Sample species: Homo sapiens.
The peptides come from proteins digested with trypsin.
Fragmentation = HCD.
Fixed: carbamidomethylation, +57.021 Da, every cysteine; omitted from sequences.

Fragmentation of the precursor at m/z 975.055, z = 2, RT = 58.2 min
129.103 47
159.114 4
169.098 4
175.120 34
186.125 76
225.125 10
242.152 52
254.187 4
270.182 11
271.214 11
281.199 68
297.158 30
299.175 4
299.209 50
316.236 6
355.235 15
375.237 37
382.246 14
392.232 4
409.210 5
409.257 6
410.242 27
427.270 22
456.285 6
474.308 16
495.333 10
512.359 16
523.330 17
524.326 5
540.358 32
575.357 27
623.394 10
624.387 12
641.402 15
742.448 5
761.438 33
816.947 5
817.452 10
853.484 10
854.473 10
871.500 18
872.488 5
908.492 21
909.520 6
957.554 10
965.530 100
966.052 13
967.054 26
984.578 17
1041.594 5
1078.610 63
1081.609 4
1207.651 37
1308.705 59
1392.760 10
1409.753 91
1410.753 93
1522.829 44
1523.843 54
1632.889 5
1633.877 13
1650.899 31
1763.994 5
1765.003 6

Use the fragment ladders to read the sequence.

Precursor (2+) at m/z 975.055: neutral mass 1948.095 Da.

y ladder, read from the C-terminal end, beginning with water plus a proton (19.018):
y1 175.120: +156.102 = R
y3 375.237: +200.117 = a gap that fits L/I + S, or T + V (order open)
y4 474.308: +99.071 = V
y5 575.357: +101.049 = T
y6 761.438: +186.081 = W
y8 965.530: +204.092 = a gap that fits F + G (order open)
y9 1078.610: +113.080 = L/I
y10 1207.651: +129.041 = E
y11 1308.705: +101.054 = T
y12 1409.753: +101.048 = T
y13 1522.829: +113.076 = L/I
y14 1650.899: +128.070 = Q
y15 1763.994: +113.095 = L/I
Step from the last y ion to MH+: 185.11 = a gap that fits G + K (order open)

Here is the b series, read from the N-terminus and starting from a proton (1.007):
b2 186.125: +185.118 = a gap that fits G + K (order open)
b3 299.209: +113.084 = L/I
b4 427.270: +128.061 = Q
b5 540.358: +113.088 = L/I
b6 641.402: +101.044 = T
b7 742.448: +101.046 = T
b8 871.500: +129.052 = E
b9 984.578: +113.078 = L/I
b10 1041.594: +57.016 = G

The complement of y 761.438 lies 147.08 from b 1041.594: F

Sequence with mass gaps: [gap 185.118]LQLTTELGFWTV[gap 200.117]R. Each L may be isoleucine.

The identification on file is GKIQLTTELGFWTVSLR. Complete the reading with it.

GK weighs 185.116, for the gap of 185.118.
SL weighs 200.116, for the gap of 200.117.
Total: 1948.078 Da calculated, 1948.095 Da from the precursor.

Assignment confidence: firm
Matched peaks:
ion	m/z
y1	175.120
y3	375.237
y4	474.308
y5	575.357
y6	761.438
y8	965.530
y9	1078.610
y10	1207.651
y11	1308.705
y12	1409.753
y13	1522.829
y14	1650.899
y15	1763.994
b2	186.125
b3	299.209
b4	427.270
b5	540.358
b6	641.402
b7	742.448
b8	871.500
b9	984.578
b10	1041.594
y14-H2O	1632.889
y14-NH3	1633.877
y14-H2O^2	816.947
b2-NH3	169.098
b3-H2O	281.199
b4-H2O	409.257
b4-NH3	410.242
b5-NH3	523.330
b6-H2O	623.394
b8-H2O	853.484
b8-NH3	854.473
a3	271.214
a5	512.359
precursor-H2O^2	966.052
int IQ	242.152
int IQL	355.235
int IQLT	456.285
y12 isotope	1410.753
y13 isotope	1523.843
y15 isotope	1765.003